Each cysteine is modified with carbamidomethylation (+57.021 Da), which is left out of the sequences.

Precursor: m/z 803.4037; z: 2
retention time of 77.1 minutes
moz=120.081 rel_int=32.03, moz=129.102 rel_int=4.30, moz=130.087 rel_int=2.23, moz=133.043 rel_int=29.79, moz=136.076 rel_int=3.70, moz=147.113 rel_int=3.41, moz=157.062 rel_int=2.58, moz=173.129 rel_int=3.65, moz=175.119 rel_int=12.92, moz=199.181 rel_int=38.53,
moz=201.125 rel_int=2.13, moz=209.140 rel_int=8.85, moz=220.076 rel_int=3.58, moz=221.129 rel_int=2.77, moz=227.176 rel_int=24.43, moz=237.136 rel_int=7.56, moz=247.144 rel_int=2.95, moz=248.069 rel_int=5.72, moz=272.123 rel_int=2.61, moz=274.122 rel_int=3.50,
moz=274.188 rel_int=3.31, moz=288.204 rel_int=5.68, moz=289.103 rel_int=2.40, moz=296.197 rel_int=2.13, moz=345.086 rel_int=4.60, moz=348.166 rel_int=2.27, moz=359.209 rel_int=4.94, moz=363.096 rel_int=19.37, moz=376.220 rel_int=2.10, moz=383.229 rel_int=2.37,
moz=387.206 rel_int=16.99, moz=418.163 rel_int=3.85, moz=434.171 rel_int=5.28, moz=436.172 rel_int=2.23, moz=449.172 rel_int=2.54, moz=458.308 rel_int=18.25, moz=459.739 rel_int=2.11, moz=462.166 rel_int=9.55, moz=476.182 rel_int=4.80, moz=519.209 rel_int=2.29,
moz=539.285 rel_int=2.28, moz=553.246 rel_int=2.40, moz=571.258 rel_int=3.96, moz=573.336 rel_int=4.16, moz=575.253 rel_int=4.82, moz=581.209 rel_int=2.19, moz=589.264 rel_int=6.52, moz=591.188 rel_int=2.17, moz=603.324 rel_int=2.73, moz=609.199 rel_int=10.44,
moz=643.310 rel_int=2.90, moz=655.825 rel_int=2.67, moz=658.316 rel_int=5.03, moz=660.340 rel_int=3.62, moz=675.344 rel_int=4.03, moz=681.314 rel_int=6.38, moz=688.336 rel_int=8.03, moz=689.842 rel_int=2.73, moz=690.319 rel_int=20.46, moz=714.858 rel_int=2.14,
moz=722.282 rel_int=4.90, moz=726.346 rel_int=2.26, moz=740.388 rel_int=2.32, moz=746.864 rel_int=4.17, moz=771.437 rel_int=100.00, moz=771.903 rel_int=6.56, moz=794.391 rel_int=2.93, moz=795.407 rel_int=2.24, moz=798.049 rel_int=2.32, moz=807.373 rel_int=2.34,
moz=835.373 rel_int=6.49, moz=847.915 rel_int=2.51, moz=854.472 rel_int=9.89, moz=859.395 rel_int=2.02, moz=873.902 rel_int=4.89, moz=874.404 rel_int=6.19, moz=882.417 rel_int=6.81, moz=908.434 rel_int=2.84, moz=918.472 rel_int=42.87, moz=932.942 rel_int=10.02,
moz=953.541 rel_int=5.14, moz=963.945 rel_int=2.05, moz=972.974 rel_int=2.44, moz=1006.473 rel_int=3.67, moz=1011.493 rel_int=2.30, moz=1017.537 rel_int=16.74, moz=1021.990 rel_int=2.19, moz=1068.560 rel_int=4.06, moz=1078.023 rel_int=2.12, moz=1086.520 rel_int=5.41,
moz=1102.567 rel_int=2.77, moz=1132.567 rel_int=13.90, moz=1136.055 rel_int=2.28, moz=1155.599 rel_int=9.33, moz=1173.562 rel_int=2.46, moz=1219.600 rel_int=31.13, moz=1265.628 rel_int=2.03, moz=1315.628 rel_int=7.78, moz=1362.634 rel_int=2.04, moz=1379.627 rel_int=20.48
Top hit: LLCSDVM[+15.9949]PTDGLIR 99%
Mods: oxidation on M7
Monoisotopic mass: 1604.7902 Da
Intensity explained: 69%
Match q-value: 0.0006
Neutral mass: 1604.793 Da
What each peak is: {"133.043": "immonium C(cam)", "175.119": "y1", "199.181": "a2", "220.076": "int(CS-CO)", "227.176": "b2", "248.069": "int(CS)", "274.122": "int(LC)", "288.204": "y2", "345.086": "int(CSD-H2O)", "359.209": "a3", "363.096": "int(CSD)", "387.206": "b3", "449.172": "int(SDVM[+15.9949])", "458.308": "y4", "459.739": "y8++", "462.166": "int(CSDV)", "476.182": "int(LCSD)", "571.258": "b5-H2O", "573.336": "y5", "589.264": "b5", "658.316": "y12-CH4SO++", "660.340": "a6", "681.314": "y12-H2O++", "688.336": "b6", "690.319": "y12++", "714.858": "y13-CH4SO++", "746.864": "y13++", "771.437": "y7", "794.391": "prec-H2O++", "807.373": "a7", "835.373": "b7", "854.472": "y8-CH4SO", "918.472": "y8", "953.541": "y9-CH4SO", "1017.537": "y9", "1132.567": "y10", "1155.599": "y11-CH4SO", "1219.600": "y11", "1315.628": "y12-CH4SO", "1379.627": "y12"}

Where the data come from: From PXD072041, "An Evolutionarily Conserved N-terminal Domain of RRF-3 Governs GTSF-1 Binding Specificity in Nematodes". Species in the dataset: Caenorhabditis briggsae and Pristionchus pacificus. Sample details: material: whole animals (gravid adults); genotype: wild type; treatment: IgG control (rabbit IgG); time: adult; extract: immunoprecipitation. Digestion was done with trypsin. Fragment spectra were generated by HCD and measured on Q Exactive Plus.